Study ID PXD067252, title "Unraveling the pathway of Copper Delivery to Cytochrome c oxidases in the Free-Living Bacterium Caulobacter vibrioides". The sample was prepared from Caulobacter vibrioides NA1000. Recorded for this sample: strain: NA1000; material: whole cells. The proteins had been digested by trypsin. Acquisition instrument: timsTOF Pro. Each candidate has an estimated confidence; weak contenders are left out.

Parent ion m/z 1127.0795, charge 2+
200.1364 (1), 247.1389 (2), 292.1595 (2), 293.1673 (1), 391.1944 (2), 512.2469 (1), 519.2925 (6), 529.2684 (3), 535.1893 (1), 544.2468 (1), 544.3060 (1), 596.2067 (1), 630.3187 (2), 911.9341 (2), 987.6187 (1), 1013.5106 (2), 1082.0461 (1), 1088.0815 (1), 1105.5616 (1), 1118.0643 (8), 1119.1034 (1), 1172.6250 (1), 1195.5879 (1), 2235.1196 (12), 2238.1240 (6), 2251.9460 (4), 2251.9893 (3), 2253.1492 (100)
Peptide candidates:
- QVYKPSSTFSAATAAITPEQR [good, 90%]
Error: +0.3 ppm | Matched intensity: 74% | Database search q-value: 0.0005 | Measured neutral mass: 2252.144 Da | Stretches of unproven order: Q1-V2, P5-I16, P18-R21
Peak identities:
ion	m/z
parent+	2253.1492
parent-H2O++	1118.0643
b4+	519.2925
y4+	529.2684
y5+	630.3187
b3+	391.1944
y19++	1013.5106
y4-NH3+	512.2469
a2+	200.1364